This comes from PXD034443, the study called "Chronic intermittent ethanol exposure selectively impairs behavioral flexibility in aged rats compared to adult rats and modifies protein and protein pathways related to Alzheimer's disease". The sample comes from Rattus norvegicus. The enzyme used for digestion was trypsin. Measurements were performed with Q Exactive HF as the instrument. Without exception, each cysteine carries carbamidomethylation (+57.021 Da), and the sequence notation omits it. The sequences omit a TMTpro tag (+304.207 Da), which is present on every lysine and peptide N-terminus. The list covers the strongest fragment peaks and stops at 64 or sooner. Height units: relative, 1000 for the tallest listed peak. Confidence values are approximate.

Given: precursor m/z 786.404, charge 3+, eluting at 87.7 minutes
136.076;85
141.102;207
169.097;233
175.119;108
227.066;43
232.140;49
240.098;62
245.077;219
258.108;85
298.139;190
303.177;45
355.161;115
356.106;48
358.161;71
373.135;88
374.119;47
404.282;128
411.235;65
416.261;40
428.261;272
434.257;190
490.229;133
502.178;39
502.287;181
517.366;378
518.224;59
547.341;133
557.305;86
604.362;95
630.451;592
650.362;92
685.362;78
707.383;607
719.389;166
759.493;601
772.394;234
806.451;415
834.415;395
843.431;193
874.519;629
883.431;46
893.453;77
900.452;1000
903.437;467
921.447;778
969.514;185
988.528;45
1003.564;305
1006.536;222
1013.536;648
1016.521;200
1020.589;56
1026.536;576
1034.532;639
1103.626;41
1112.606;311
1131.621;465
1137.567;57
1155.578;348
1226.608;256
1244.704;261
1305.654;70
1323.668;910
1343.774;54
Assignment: ELGDDSLPAEGYVGFSLGAR, probability 0.99
PTMs: only the fixed ones
Calculated monoisotopic mass: 2356.1871 Da
Bond coverage: 17 of 19
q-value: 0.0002
Neutral mass: 2356.190 Da
Peak identities:
y1 175.119
y3 303.177
y4 416.261
y6 650.362
y7 707.383
y8 806.451
y9 969.514
y10 1026.536
y11 1155.578
y12 1226.608
y13 1323.668
b1 434.257
b2 547.341
b3 604.362
b4 719.389
b5 834.415
b6 921.447
b7 1034.532
y11-H2O 1137.567
y13-H2O 1305.654
b6-H2O 903.437
b7-H2O 1016.521
a6 893.453
a7 1006.536
int(PA-CO) 141.102
int(PA) 169.097
int(AEG-H2O) 240.098
int(AEG) 258.108
int(PAE) 298.139
int(PAEG) 355.161
int(PAEGY) 518.224
imm Y 136.076